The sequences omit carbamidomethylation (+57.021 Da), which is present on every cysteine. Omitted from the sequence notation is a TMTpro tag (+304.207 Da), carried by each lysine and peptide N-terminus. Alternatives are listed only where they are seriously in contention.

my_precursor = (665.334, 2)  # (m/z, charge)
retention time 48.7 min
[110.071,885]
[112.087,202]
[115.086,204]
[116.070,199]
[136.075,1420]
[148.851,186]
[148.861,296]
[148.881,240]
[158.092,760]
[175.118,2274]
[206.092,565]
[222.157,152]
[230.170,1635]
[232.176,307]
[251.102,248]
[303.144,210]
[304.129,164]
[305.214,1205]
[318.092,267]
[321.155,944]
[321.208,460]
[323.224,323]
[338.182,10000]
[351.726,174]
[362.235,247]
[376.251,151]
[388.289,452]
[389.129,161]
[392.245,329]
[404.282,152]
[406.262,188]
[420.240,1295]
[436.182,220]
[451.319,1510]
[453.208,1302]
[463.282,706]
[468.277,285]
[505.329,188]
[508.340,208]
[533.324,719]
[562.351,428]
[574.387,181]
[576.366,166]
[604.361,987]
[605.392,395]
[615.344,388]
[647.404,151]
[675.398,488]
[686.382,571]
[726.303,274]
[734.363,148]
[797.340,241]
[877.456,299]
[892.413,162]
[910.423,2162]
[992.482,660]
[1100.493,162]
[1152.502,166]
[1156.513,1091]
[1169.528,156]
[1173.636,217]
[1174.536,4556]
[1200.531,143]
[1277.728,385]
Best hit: DLAASDDYR
Estimated confidence: 99%
Other possibilities: none found
Chemical formula: C50[13C]7H89N13[15N]2O21
Backbone bonds with an ion: 7 of 8
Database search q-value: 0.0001
Precursor neutral mass: 1328.653 Da
Order not fixed by the main ion series: S5-D6
Fragment matches: {"y1+": 175.118, "y2+": 338.182, "y3+": 453.208, "y6+": 726.303, "y7+": 797.340, "y8+": 910.423, "b1+": 420.240, "b2+": 533.324, "b3+": 604.361, "b4+": 675.398, "b6+": 877.456, "b7+": 992.482, "y1-NH3+": 158.092, "y2-NH3+": 321.155, "y3-NH3+": 436.182, "y8-H2O+": 892.413, "a1+": 392.245, "a2+": 505.329, "a3+": 576.366, "a4+": 647.404, "int. SDD": 318.092, "int. ASDD": 389.129, "imm. R-NH3": 112.087, "imm. Y": 136.075, "intact tag": 305.214}

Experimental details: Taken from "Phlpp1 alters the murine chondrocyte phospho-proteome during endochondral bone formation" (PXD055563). The sample was prepared from Mus musculus. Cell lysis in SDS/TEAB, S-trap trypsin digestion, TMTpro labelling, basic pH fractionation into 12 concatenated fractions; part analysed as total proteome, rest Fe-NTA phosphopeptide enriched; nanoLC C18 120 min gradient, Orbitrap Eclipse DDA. Proteolysis was carried out with trypsin.